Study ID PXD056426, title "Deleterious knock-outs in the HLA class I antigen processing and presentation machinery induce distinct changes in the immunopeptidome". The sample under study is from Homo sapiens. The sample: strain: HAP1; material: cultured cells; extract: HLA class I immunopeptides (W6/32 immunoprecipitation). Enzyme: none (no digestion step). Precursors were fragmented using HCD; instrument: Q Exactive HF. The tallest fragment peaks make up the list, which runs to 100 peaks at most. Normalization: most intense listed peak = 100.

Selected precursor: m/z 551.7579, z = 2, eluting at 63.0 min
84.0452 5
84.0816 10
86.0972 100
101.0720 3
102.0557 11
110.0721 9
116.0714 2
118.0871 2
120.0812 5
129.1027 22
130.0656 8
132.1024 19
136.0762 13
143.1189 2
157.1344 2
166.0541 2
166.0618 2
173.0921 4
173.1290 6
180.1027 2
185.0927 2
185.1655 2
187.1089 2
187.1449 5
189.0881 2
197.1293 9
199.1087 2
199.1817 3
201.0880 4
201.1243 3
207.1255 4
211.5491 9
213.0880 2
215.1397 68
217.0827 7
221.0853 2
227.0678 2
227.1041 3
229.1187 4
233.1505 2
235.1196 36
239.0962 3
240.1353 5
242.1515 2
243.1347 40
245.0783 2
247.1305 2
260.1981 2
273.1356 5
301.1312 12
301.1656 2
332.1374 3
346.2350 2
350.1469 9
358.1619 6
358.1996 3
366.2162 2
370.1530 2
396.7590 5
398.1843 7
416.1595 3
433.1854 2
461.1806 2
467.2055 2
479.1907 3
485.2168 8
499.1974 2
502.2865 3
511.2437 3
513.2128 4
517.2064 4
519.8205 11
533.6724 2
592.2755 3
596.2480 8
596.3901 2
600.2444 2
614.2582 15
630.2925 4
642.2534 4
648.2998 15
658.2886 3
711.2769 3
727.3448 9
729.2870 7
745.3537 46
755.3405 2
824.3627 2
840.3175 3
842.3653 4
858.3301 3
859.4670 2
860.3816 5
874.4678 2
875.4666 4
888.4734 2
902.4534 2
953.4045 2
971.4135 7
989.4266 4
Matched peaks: y(1) +L at 132.1024; y(4) +YSE at 511.2437; y(5) +H at 648.2998; y(6) +P at 745.3537; y(7) +D at 860.3816; y(8) +E at 989.4266; b(2) +LE at 243.1347; b(3) +D at 358.1619; b(5) +PH at 592.2755; b(6) +Y at 755.3405; b(7) +S at 842.3653; b(8) +E at 971.4135; y(5)-H2O at 630.2925; y(6)-H2O at 727.3448; b(7)-H2O at 824.3627; b(8)-H2O at 953.4045; a(2) at 215.1397; internal DP-CO at 185.0927; internal SE-CO at 189.0881; internal PH-CO at 207.1255; internal DP at 213.0880; internal SE at 217.0827; internal ED-H2O at 227.0678; internal PH at 235.1196; internal ED at 245.0783; internal HY-CO at 273.1356; internal HY at 301.1312; internal DPH at 350.1469; internal PHY at 398.1843; internal EDPH at 479.1907; internal PHYS at 485.2168; internal DPHY at 513.2128; internal HYSE at 517.2064; internal PHYSE at 614.2582; Imm-E-H2O at 84.0452; Imm-L/I at 86.0972; Imm-E at 102.0557; Imm-H at 110.0721; Imm-Y at 136.0762
Top candidate: LEDPHYSEL
Estimated confidence: 99%
PTMs: none; Formula: C49H71N11O18; Calculated mass: 1101.4979 Da; Precursor error: +3.1 ppm; Cleavages seen: 8 of 8; From protein: BCL-6 corepressor (BCOR, Q6W2J9); Residues: 1183-1191; Neutral mass: 1101.501 Da; Residues whose order the peaks leave open: none